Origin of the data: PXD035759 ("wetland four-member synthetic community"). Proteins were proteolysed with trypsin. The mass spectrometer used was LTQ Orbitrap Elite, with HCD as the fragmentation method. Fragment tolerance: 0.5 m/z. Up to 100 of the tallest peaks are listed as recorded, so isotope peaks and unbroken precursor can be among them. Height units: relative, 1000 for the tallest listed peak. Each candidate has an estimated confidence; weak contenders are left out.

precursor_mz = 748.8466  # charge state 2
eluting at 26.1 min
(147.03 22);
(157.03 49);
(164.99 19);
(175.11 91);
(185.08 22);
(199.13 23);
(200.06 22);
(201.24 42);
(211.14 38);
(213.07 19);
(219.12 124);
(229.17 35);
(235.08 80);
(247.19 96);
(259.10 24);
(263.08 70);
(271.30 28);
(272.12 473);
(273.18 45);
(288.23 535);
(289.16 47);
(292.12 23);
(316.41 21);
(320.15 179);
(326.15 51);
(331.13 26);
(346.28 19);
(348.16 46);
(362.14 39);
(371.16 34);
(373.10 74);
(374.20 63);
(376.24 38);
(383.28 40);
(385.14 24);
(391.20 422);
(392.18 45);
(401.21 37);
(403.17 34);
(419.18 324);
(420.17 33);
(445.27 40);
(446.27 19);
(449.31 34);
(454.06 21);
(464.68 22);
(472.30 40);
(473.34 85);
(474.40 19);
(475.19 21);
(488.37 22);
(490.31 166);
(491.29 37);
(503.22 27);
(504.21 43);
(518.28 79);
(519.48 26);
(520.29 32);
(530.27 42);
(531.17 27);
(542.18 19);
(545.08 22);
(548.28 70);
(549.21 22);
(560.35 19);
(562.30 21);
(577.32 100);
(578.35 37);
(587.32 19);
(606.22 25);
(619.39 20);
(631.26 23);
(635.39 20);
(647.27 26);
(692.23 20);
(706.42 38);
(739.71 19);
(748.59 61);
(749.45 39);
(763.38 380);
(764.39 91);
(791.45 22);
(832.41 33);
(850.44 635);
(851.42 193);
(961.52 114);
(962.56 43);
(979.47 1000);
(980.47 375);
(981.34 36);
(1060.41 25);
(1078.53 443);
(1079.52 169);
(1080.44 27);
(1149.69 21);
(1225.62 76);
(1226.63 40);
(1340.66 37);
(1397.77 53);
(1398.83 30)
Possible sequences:
1. VGDFVESGESSDIR [secure, 99%]
PTMs: none
Elemental formula: C62H97N17O26
Monoisotopic mass: 1495.6791 Da
Precursor mass error: -0.3 ppm
Matched intensity: 73%
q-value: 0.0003
Protein's organism: Ruminiclostridium cellulolyticum
Precursor neutral mass: 1495.679 Da
Fragment ions:
ion	m/z
b2	157.03
y1	175.11
y2-17	271.30
b3	272.12
y2	288.23
a4	391.20
b4-18	401.21
y3	403.17
b4	419.18
b4 iso1	420.17
y4-18	472.30
y4-17	473.34
y4-17 iso1	474.40
y4 or a5	490.31
b5	518.28
y5	577.32
y5 iso1	578.35
a6	619.39
b6	647.27
y6	706.42
y7	763.38
y7 iso1	764.39
b8	791.45
y8-18	832.41
y8	850.44
y8 iso1	851.42
y9-18	961.52
y9-18 iso1	962.56
y9	979.47
y9 iso1	980.47
y10	1078.53
y10 iso1	1079.52
y11	1225.62
y11 iso1	1226.63
y12	1340.66
y13	1397.77
y13 iso1	1398.83